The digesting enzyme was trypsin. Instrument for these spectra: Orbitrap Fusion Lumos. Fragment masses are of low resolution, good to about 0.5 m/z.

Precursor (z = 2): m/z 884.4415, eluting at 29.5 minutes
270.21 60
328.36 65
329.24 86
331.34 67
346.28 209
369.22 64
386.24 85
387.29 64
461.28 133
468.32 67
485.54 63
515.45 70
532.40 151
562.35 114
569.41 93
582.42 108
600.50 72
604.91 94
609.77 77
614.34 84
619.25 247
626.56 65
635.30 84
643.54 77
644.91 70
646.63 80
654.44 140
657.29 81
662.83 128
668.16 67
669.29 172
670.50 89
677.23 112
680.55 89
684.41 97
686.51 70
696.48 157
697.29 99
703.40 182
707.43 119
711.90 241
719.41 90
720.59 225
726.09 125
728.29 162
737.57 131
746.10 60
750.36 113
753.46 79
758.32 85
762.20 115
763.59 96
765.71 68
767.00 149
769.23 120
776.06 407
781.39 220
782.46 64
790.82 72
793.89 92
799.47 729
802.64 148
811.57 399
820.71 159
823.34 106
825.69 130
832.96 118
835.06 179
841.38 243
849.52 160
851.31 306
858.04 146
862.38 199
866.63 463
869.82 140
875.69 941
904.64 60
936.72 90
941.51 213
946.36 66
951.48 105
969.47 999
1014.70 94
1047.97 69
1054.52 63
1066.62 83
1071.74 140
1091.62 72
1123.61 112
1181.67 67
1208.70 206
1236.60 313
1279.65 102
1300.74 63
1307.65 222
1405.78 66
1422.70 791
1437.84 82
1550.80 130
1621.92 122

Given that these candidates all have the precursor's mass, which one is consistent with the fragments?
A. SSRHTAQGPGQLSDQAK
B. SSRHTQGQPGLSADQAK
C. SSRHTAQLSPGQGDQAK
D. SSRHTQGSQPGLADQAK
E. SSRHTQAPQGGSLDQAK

D, that is, SSRHTQGSQPGLADQAK. Matched b and y ions: 19 for A, 24 for B, 20 for C, 31 for D and 20 for E.

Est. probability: 0.99
Annotated peaks:
969.47: b9+
875.69: p-H2O++
1422.70: b14+
799.47: y8+
776.06: b15++
811.57: b16++
1236.60: b12+
841.38: b8+
711.90: b14++
1307.65: b13+
941.51: a9+
346.28: y3+
669.29: a6+
532.40: y5+
461.28: y4+
1550.80: b15+
1621.92: b16+
1123.61: b11+
823.34: b8-H2O+
951.48: b9-H2O+
1279.65: a13+
684.41: y7-H2O+
569.41: b5+
719.41: y14++
329.24: y3-NH3+
1066.62: b10+
1437.84: y14+
600.50: y12++
1181.67: y12-H2O+
331.34: b3+
468.32: b4+
1405.78: b14-NH3+
328.36: y3-H2O+
1300.74: y13+
1054.52: y11-NH3+